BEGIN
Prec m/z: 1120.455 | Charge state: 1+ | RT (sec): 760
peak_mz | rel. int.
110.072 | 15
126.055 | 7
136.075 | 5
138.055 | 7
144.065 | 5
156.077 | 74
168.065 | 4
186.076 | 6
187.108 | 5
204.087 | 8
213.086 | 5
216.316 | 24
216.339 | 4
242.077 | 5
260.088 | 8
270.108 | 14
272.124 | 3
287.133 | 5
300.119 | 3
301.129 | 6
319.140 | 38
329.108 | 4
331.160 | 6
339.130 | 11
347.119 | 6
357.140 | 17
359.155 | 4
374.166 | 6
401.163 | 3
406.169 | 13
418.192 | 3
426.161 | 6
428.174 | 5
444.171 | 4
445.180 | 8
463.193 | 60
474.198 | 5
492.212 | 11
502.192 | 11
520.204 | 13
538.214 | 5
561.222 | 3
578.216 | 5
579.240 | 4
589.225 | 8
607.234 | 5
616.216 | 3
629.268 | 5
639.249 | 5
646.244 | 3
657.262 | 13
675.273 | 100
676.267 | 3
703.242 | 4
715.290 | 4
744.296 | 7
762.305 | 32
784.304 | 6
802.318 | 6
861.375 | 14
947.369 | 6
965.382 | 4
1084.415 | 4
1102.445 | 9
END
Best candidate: GSDVSPDGSYH
Confidence: confident
Elemental formula: C46H65N13O20
Calculated mass: 1119.4469 Da
Cleavages seen: 8 of 10
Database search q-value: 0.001
Observed mass: 1119.448 Da
Order not shown by the fragments: G1-D3
Peak labels: immonium H = 110.072 | immonium Y = 136.075 | y1 = 156.077 | internal VS = 187.108 | internal PD = 213.086 | b3 = 260.088 | internal PDG = 270.108 | internal SPD = 300.119 | y2-H2O = 301.129 | y2 = 319.140 | a4 = 331.160 | internal SPDG = 357.140 | b4 = 359.155 | y3 = 406.169 | b5-H2O = 428.174 | y4-H2O = 445.180 | y4 = 463.193 | internal PDGSY = 520.204 | y5 = 578.216 | y6-H2O = 657.262 | y6 = 675.273 | b8 = 715.290 | y7-H2O = 744.296 | y7 = 762.305 | b9-H2O = 784.304 | b9 = 802.318 | y8 = 861.375 | b10-H2O = 947.369 | b10 = 965.382 | prec-H2O = 1102.445

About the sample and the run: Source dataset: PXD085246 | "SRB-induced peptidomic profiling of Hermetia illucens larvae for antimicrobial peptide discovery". The specimen is from Hermetia illucens. Peptides analyzed as is, no protease digest. Data were collected with HCD fragmentation on Q Exactive HF-X.